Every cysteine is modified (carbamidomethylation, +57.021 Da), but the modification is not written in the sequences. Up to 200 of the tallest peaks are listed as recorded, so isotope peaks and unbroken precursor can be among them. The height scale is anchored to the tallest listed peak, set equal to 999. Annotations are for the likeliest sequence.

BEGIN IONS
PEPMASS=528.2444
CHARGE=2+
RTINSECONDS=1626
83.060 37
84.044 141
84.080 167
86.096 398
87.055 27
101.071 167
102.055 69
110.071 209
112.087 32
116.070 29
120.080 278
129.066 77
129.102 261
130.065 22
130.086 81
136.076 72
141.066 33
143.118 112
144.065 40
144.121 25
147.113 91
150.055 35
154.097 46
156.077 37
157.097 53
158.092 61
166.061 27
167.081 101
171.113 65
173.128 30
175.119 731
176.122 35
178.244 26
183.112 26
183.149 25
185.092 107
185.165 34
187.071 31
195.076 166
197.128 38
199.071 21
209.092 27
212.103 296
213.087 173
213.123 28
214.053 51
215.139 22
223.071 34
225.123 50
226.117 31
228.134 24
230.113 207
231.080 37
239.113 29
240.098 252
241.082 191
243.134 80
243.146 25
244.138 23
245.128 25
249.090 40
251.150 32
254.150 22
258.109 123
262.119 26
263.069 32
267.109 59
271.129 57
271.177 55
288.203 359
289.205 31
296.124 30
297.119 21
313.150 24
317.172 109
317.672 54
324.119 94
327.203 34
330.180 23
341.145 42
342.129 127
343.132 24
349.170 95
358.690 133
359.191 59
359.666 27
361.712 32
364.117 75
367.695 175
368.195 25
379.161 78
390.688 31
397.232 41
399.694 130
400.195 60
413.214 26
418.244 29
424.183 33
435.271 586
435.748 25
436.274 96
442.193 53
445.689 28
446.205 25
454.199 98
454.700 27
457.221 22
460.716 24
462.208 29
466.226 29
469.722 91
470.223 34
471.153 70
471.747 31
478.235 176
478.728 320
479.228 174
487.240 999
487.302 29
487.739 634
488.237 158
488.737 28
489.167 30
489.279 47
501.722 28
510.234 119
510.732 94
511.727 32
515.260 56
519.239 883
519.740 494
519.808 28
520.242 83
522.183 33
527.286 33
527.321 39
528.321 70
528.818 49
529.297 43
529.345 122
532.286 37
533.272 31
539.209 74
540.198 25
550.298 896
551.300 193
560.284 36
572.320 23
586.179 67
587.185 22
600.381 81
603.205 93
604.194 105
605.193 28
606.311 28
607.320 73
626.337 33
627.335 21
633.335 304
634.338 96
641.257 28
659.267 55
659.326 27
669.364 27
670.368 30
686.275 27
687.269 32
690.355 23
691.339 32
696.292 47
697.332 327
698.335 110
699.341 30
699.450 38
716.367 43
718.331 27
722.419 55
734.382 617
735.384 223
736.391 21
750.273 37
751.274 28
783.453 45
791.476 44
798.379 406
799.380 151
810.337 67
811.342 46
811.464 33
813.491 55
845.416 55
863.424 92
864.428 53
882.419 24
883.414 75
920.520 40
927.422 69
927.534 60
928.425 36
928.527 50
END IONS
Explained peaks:
mz,ion
175.119,y1
288.203,y2
435.271,y3
550.298,y4
697.332,y5
349.170,y5(2+)
798.379,y6
399.694,y6(2+)
927.422,y7
258.109,b2
158.092,y1-NH3
271.177,y2-NH3
418.244,y3-NH3
532.286,y4-H2O
533.272,y4-NH3
633.335,y5-CH4SO
317.172,y5-CH4SO(2+)
734.382,y6-CH4SO
367.695,y6-CH4SO(2+)
390.688,y6-H2O(2+)
863.424,y7-CH4SO
240.098,b2-H2O
241.082,b2-NH3
341.145,b3-H2O
342.129,b3-NH3
442.193,b4-CH4SO
489.167,b4-NH3
603.205,b5-H2O
604.194,b5-NH3
750.273,b6-H2O
101.071,a1
230.113,a2
519.239,prec-H2O(2+)
231.080,int(TM[Oxidation]-H2O)
249.090,int(TM[Oxidation])
263.069,int(M[Oxidation]D)
364.117,int(TM[Oxidation]D)
84.044,imm. E-H2O
86.096,imm. L/I
102.055,imm. E
112.087,imm. R-NH3
120.080,imm. F
176.122,y1+i
289.205,y2+i
317.672,y5-CH4SO(2+)+i
343.132,b3-NH3+i
368.195,y6-CH4SO(2+)+i
400.195,y6(2+)+i
436.274,y3+i
519.740,prec-H2O(2+)+i
520.242,prec-H2O(2+)+2i
551.300,y4+i
605.193,b5-NH3+i
634.338,y5-CH4SO+i
698.335,y5+i
699.341,y5+2i
735.384,y6-CH4SO+i
736.391,y6-CH4SO+2i
751.274,b6-H2O+i
799.380,y6+i
864.428,y7-CH4SO+i
928.425,y7+i
Best match: QETM[Oxidation]DFIR
Confidence: 0.99
Modifications: oxidation on M4; Mass error: -1.0 ppm; Intensity explained: 53%; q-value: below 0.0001; Source protein: Ribosomal protein uS12 methylthiotransferase RimO (rimO, A0A2G8I1V4); Species: Prevotella intermedia
Probable second peptide in the scan: KNNVIAQLR [z=2] - b2 243.146, y4 487.302, y5 600.381, y6 699.450, y7 813.491, y8 927.534

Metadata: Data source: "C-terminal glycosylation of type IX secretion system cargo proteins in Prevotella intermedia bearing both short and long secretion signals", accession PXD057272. Species of origin: Prevotella intermedia ATCC 25611 = DSM 20706. Experimental condition: strain: ATCC 25611; medium: brain-heart infusion and tryptic soy broth with hemin, vitamin K and cysteine; time: 24 h growth. Protein digestion was performed with trypsin. Data were collected on Orbitrap Fusion Lumos.